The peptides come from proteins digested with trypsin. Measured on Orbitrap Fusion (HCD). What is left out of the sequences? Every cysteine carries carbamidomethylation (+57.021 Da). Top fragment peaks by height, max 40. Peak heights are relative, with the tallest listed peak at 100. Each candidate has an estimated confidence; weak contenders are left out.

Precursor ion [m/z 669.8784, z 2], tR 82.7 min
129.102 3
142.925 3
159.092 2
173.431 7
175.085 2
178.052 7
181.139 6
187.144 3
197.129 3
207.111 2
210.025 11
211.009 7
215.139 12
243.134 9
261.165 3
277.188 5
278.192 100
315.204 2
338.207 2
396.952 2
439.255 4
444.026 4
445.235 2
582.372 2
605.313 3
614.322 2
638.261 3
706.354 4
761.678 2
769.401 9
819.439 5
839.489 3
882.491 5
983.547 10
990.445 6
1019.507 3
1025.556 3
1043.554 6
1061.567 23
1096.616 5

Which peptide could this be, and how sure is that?
ELLTLDEK[Label:2H(4)]DPR[Label:13C(6)] - 99%

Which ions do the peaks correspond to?
278.192 → y2
1061.567 → b9
215.139 → a2
983.547 → y8
243.134 → b2
769.401 → y6
1043.554 → b9-H2O
181.139 → y1
882.491 → y7
1096.616 → y9
439.255 → b4-H2O
261.165 → y2-NH3
338.207 → b3-H2O

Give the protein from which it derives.
Small ribosomal subunit protein uS4 (RPS9, P46781), residues 59 to 69.

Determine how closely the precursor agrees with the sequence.
We calculate m/z 669.8791, so the error is -1.0 ppm.

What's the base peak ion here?
For m/z 278.192, the assignment is y2: the last 2 residues (PR), charge 1+.